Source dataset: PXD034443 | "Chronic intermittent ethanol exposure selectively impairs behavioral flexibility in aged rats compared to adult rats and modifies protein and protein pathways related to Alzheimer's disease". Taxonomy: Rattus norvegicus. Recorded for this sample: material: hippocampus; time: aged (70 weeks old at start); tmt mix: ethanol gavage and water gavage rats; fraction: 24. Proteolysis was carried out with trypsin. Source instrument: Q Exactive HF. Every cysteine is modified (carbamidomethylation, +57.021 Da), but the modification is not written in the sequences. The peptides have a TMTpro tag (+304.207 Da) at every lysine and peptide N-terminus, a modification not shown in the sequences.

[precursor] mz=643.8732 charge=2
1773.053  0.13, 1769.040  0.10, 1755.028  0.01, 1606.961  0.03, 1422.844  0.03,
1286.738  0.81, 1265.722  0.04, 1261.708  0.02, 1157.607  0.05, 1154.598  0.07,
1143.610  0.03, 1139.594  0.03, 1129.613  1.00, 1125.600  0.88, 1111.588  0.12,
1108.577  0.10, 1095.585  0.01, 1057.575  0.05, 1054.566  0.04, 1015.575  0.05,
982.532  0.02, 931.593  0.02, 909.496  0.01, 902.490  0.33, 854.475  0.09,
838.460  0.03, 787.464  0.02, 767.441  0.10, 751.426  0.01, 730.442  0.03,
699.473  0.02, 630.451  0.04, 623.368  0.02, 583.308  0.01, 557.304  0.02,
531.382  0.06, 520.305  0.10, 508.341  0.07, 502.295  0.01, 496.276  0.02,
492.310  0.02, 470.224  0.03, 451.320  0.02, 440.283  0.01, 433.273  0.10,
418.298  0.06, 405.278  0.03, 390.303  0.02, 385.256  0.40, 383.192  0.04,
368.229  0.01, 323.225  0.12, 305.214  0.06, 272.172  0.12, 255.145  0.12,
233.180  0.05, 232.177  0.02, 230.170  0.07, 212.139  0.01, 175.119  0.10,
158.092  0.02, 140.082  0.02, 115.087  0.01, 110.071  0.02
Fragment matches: 158.09 [y1-NH3]; 175.12 [y1]; 255.15 [y2-NH3]; 272.17 [y2]; 305.21 [tag ion]; 368.23 [y3-NH3]; 383.19 [PLGD internal]; 385.26 [y3]; 405.28 [a1]; 433.27 [b1]; 492.31 [a2]; 496.28 [PLGDI internal]; 502.30 [b2-H2O]; 520.31 [b2]; 557.30 [y5]; 730.44 [b4]; 767.44 [y7]; 787.46 [b5]; 854.48 [y8]; 902.49 [b6]; 1015.58 [b7]; 1286.74 [precursor]
Peptide call: QSPLGDIPR
Confidence: 0.99
Modifications: only the fixed ones
Chemical formula: C50[13C]7H96N14[15N]2O17
Monoisotopic mass: 1285.7315 Da
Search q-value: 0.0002
Measured neutral mass: 1285.732 Da